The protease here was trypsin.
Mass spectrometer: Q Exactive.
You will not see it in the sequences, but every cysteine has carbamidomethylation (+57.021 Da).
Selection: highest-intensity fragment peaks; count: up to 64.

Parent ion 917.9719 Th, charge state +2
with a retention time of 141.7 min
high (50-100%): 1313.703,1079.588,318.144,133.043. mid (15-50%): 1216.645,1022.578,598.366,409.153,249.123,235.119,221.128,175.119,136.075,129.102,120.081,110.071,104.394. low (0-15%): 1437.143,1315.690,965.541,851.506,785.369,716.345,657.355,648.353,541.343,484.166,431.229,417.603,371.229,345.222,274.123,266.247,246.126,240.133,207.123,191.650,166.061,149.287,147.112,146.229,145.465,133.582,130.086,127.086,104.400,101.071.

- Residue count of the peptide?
  19 residues long.

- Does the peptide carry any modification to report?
  No modifications to list.

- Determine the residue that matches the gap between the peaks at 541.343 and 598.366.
  Difference 57.023, in line with glycine (G) (residue mass 57.021).

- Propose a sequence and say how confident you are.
  TFCIPHGGGGPGVGPVAVR (confidence 99%)

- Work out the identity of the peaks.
  175.119: y1
345.222: y3
541.343: y5
598.366: y6
851.506: y9
965.541: y11
1022.578: y12
1079.588: y13
1216.645: y14
1313.703: y15
657.355: y15^2
249.123: b2
409.153: b3
221.128: a2
207.123: PH-CO internal
235.119: PH internal
246.126: CI-CO internal
274.123: CI internal
110.071: immonium H
120.081: immonium F
133.043: immonium C(cam)